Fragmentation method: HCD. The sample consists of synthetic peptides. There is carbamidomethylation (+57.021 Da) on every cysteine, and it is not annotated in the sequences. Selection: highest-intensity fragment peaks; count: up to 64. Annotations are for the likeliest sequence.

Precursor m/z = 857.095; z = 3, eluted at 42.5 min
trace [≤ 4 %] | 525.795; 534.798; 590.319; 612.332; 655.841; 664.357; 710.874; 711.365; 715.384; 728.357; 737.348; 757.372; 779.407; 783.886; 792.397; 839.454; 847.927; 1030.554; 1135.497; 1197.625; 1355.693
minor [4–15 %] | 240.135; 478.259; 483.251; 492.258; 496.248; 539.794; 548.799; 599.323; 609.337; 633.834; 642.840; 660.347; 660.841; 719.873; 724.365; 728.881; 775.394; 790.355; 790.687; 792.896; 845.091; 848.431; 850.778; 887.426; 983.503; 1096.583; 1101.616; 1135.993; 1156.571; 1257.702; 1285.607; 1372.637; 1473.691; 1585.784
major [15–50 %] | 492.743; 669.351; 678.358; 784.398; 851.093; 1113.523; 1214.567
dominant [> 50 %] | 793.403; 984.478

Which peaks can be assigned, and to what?
y4 = 496.248, y5 = 609.337, y6 = 724.365, y7 = 887.426, y8 = 984.478, y8(2+) = 492.743, y9 = 1113.523, y10 = 1214.567, y11 = 1285.607, y12 = 1372.637, y13 = 1473.691, y13(2+) = 737.348, y20(2+) = 1156.571, b8 = 983.503, b8(2+) = 492.258, b9 = 1096.583, b9(2+) = 548.799, b10(2+) = 599.323, b11(2+) = 642.840, b12(2+) = 678.358, b13(2+) = 728.881, b14(2+) = 793.403, b2-18 = 240.135, b8-18(2+) = 483.251, b9-18(2+) = 539.794, b10-18(2+) = 590.319, b11-18(2+) = 633.834, b12-18(2+) = 669.351, b13-18(2+) = 719.873, b14-18(2+) = 784.398, prec-18(3+) = 851.093

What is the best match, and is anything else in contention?
EKPRMNNILTSATEPYDLSFSR
Posterior probability: 0.99

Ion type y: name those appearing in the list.
y4, y5, y6, y7, y8, y9, y10, y11, y12, y13 and y20.

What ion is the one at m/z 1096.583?
m/z 1096.583 = b9; the first 9 residues (EKPRMNNIL), charge 1+.

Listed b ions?
b8, b9, b10, b11, b12, b13 and b14.